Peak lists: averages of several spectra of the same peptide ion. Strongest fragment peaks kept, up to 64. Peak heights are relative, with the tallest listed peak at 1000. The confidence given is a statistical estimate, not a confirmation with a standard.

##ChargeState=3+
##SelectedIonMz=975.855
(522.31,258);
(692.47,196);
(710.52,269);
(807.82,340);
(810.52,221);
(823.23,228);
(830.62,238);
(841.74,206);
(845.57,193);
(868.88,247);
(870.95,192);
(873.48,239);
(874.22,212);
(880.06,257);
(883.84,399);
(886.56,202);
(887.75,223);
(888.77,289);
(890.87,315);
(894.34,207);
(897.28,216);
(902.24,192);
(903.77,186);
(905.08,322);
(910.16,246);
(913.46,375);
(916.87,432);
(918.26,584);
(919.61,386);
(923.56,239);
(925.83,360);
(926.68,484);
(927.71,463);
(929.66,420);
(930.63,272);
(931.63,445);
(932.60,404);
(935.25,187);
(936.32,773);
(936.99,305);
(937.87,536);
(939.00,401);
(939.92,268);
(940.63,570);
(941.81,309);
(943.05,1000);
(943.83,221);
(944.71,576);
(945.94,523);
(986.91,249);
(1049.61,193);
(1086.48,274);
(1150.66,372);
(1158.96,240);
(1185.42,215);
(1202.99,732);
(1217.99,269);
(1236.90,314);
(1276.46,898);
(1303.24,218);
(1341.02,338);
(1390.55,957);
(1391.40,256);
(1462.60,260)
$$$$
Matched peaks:
522.31: y4
692.47: y6
936.32: y8
1049.61: y9
1150.66: y10
913.46: y16 2+
1236.90: y23 2+
886.56: b8
1462.60: b14
888.77: b17 2+
1202.99: b23 2+
1276.46: b24 2+
1341.02: b25 2+
1390.55: b26 2+
830.62: y15-H2O 2+
Candidate peptides:
1. NILIFDLGGGTFDVSLLTIEDGIFEVK (prob. 90%)
Chemical formula: C136H213N29O42
Monoisotopic mass: 2924.5423 Da
Bonds covered: 12 of 26

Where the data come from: Sample source (organism): Plasmodium falciparum. Precursor fragmentation: CID. MS2 resolution: low (0.5 m/z tolerance).